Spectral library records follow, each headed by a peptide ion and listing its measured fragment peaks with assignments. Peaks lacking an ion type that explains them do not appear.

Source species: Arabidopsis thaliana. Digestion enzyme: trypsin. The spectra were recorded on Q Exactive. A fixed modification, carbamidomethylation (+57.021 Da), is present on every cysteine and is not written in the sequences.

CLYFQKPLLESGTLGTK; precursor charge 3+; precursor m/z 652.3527
120.082 27 imm. F
129.103 26 y1-H2O
130.088 4 y1-NH3
133.044 19 a1
136.077 22 imm. Y
147.114 4 y1
183.151 7 internal PL-CO
201.126 4 y4-NH3^2+
211.145 9 internal PL
246.129 100 a2
257.162 4 internal QK
274.124 26 b2
276.136 9 internal FQ
283.146 12 internal YF-CO
305.184 8 y3
311.142 4 internal YF
404.232 3 internal FQK
418.268 3 y4
437.187 14 b3
439.200 4 internal YFQ
576.341 9 y6
622.373 6 y12^2+
663.372 17 y7
774.393 4 y8-H2O
792.422 16 y8
841.459 8 y15^2+
905.498 15 y9
1097.621 7 y11-H2O
1115.640 52 y11
1243.736 4 y12
Probability correct: 99%

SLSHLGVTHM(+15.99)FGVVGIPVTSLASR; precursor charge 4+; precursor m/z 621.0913
120.082 41 imm. F
143.119 20 internal LG-CO
169.134 37 internal PV-CO
171.113 14 internal LG
173.129 12 a2
175.120 20 y1
197.130 20 internal PV
201.124 10 b2
262.154 10 y2
298.178 4 internal PVT
333.191 12 y3
406.738 10 y8-H2O^2+
415.743 24 y8^2+
446.274 5 y4
533.309 22 y5
538.295 9 b5
540.271 10 b10^2+
613.803 9 b11^2+
634.356 100 y6
642.316 37 b12^2+
691.850 37 b13^2+
733.424 28 y7
741.388 13 b14^2+
769.896 37 b15^2+
770.398 39 b15^2+ 13C
830.477 61 y8
894.474 17 y17^2+
Probability correct: 99%

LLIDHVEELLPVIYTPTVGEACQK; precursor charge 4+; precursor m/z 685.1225
129.103 19 y1-H2O
136.077 59 imm. Y
147.114 10 y1
169.135 55 internal PV-CO
171.114 15 internal TP-CO
181.098 12 internal TP-H2O
197.130 72 internal PV
199.109 12 internal TP
199.182 32 a2
201.124 9 internal TV
227.177 16 b2
258.146 8 y2-NH3
265.120 10 internal YT
277.155 10 internal IY
310.214 40 internal LPV
378.207 8 internal IYT
435.205 20 y3
473.280 13 internal PVIY
475.256 11 b8^2+
495.243 29 y9^2+
506.242 33 y4
531.800 11 b9^2+
574.328 19 internal PVIYT
588.343 9 b10^2+
592.350 9 b5
635.286 15 y5
636.870 9 b11^2+
691.423 20 b6
692.307 96 y6
791.374 38 y7
820.466 15 b7
892.424 21 y8
921.506 10 a8
949.505 100 b8
971.471 16 y9-H2O
989.478 90 y9
1034.595 9 a9
1062.589 97 b9
1090.530 16 y10
1175.675 68 b10
1235.587 7 y11-H2O
1253.597 14 y11
Probability correct: 99%

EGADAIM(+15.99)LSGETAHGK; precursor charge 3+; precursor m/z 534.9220
129.103 100 y1-H2O
130.087 49 y1-NH3
147.114 70 y1
159.078 36 a2
187.072 42 b2
204.135 24 y2
240.098 19 b3-H2O
341.192 15 y3
355.125 26 b4-H2O
699.345 25 y7
786.378 41 y8
899.461 29 y9
Probability correct: 99%